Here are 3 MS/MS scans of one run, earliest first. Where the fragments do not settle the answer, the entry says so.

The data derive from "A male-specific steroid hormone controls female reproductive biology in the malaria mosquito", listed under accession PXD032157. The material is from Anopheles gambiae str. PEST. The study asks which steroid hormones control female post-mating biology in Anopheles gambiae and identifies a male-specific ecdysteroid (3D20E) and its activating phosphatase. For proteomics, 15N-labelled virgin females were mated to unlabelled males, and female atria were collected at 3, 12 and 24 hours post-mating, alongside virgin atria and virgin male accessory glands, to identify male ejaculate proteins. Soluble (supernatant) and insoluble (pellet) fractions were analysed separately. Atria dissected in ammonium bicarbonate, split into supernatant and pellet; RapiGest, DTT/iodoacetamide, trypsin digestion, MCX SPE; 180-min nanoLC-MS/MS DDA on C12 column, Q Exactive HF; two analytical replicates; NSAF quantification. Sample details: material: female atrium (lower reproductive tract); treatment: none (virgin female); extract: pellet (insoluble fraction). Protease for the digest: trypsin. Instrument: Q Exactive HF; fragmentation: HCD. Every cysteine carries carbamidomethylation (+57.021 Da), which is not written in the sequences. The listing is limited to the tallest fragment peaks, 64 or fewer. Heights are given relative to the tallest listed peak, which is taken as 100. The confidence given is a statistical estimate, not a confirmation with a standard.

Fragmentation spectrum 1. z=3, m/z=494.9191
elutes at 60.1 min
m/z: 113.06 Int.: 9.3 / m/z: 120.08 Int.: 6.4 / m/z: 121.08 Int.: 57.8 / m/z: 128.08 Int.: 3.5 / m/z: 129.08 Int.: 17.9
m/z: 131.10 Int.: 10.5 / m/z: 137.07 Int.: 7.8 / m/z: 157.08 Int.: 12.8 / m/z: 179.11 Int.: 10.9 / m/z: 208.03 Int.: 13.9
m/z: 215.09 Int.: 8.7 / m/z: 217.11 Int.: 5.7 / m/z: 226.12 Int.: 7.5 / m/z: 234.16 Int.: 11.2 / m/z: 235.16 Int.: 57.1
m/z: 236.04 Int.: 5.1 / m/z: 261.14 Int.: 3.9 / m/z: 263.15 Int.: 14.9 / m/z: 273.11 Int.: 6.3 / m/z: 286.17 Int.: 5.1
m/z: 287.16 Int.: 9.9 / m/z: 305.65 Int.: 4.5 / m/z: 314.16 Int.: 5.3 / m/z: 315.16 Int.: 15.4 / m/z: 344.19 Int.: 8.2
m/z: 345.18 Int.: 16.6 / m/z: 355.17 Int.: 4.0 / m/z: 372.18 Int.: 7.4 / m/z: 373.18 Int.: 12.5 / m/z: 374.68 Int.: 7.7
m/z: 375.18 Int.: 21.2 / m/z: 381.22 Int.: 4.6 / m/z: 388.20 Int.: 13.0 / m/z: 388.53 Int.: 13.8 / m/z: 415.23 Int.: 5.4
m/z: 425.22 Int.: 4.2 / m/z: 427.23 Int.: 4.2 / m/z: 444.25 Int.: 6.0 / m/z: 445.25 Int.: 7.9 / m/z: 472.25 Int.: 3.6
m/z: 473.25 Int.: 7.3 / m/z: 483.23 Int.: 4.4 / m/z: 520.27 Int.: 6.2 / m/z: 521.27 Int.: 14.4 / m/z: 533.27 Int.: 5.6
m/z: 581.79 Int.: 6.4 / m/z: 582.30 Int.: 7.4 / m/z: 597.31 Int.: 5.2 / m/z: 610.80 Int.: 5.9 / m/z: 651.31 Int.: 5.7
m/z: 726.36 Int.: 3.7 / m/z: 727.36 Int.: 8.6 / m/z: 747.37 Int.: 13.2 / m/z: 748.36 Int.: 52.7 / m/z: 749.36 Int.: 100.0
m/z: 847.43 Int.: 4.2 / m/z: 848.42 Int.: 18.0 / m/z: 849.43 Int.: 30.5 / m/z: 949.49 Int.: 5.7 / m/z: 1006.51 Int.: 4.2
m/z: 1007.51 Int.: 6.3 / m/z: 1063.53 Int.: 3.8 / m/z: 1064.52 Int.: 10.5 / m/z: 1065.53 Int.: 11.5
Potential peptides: unknown

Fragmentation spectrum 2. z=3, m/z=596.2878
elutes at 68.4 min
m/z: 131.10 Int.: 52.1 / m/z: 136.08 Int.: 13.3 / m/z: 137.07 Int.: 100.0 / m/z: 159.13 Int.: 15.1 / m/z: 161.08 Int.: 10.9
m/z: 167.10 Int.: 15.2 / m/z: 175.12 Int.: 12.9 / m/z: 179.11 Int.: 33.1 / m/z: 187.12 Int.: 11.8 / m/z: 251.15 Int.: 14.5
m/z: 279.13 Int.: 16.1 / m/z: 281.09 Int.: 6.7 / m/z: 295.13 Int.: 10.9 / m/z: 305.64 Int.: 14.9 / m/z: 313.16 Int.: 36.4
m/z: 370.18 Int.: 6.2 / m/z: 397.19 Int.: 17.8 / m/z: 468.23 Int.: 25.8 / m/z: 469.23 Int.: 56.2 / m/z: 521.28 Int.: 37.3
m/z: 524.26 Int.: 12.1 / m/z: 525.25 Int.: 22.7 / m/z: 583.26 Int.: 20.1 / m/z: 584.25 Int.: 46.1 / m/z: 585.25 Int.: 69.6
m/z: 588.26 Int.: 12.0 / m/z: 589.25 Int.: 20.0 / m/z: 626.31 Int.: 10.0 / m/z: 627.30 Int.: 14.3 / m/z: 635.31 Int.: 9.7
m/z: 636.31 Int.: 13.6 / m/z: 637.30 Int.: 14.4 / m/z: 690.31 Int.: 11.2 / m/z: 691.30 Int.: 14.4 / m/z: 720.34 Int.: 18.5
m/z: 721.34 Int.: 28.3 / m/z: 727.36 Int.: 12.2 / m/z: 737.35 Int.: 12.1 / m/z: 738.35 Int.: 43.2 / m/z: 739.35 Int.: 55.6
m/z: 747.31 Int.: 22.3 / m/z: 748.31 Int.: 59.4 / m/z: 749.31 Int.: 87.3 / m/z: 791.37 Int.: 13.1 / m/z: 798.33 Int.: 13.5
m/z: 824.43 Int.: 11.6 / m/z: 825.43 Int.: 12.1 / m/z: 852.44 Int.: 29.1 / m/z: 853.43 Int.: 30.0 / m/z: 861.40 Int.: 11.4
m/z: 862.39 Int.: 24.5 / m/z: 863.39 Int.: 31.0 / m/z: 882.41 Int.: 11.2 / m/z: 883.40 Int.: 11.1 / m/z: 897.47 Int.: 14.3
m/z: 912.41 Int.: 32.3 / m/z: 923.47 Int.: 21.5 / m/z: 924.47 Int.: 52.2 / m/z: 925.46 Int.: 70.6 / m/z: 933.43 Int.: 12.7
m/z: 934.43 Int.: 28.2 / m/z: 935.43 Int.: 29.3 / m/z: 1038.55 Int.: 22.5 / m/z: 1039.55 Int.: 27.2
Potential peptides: no peptide assigned

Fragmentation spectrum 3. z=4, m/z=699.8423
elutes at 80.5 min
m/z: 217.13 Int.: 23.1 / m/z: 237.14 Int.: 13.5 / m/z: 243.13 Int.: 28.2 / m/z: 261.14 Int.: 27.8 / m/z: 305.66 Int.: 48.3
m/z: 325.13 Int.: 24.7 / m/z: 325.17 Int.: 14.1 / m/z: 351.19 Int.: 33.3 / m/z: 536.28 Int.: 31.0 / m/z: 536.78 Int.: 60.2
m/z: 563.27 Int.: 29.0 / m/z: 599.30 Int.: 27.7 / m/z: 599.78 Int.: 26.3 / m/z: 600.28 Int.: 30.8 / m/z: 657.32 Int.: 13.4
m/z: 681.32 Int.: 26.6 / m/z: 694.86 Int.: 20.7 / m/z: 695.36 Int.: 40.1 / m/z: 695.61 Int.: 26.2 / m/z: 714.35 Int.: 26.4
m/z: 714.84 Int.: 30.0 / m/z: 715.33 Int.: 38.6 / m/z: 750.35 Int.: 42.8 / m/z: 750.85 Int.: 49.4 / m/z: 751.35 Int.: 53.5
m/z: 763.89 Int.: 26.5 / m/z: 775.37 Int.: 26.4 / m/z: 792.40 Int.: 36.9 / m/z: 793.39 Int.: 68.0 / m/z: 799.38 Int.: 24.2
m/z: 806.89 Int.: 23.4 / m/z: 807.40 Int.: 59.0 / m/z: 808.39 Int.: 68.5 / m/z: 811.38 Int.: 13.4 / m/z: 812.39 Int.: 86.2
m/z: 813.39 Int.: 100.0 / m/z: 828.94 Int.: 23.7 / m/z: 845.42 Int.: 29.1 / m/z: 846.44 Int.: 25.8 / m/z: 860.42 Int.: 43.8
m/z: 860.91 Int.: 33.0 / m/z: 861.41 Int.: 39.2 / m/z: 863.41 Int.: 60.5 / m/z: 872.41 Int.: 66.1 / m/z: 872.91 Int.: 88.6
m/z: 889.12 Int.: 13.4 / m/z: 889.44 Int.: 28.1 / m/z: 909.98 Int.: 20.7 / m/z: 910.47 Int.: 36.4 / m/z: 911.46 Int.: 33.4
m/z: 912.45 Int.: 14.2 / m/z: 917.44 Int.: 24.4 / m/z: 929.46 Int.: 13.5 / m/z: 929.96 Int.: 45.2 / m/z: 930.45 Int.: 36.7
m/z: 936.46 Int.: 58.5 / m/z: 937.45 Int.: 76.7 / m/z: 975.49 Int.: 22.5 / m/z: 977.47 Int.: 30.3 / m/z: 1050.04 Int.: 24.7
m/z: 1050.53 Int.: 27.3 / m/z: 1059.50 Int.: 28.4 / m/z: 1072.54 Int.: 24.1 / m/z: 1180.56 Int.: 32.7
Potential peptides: unknown